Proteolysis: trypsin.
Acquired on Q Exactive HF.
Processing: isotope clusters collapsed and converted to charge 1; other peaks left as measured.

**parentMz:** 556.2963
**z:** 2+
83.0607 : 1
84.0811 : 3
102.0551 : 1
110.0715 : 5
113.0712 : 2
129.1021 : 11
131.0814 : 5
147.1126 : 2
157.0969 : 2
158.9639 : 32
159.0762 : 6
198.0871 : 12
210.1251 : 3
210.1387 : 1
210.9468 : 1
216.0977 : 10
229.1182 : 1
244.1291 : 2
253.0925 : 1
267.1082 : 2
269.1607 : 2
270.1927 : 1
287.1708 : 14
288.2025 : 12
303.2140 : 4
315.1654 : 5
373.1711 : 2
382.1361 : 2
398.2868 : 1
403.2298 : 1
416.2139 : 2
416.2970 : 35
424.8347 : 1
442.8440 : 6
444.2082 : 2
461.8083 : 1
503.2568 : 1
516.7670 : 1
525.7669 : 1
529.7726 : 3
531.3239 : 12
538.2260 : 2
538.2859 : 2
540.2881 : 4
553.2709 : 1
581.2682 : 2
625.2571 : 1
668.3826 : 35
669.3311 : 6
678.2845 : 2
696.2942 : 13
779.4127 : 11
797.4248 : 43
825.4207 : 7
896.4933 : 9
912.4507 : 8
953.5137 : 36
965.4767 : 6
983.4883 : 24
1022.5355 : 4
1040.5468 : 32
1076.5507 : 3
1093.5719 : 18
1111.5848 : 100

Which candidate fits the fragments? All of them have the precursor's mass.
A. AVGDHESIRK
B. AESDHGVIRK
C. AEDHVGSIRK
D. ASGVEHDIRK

Answer: D (ASGVEHDIRK). b and y ions matched in the spectrum: 6 for A, 6 for B, 6 for C and 16 for D.

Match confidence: high
Fragment annotation: y1 at 147.1126, y2 at 303.2140, y3 at 416.2970, y4 at 531.3239, y5 at 668.3826, y6 at 797.4248, y7 at 896.4933, y8 at 953.5137, y9 at 1040.5468, b2 at 159.0762, b3 at 216.0977, b4 at 315.1654, b5 at 444.2082, b6 at 581.2682, b7 at 696.2942, b9 at 965.4767, y1-H2O at 129.1021, y3-H2O at 398.2868, y6-H2O at 779.4127, y9-H2O at 1022.5355, b3-H2O at 198.0871, b7-H2O at 678.2845, a2 at 131.0814, a4 at 287.1708, a5 at 416.2139, a6 at 553.2709, prec at 1111.5848, internal GV at 157.0969, internal VE at 229.1182, internal SGV at 244.1291, internal HD at 253.0925, internal EH at 267.1082, internal IR at 270.1927, internal SGVE at 373.1711, internal EHD at 382.1361, imm. K-NH3 at 84.0811, imm. E at 102.0551, imm. H at 110.0715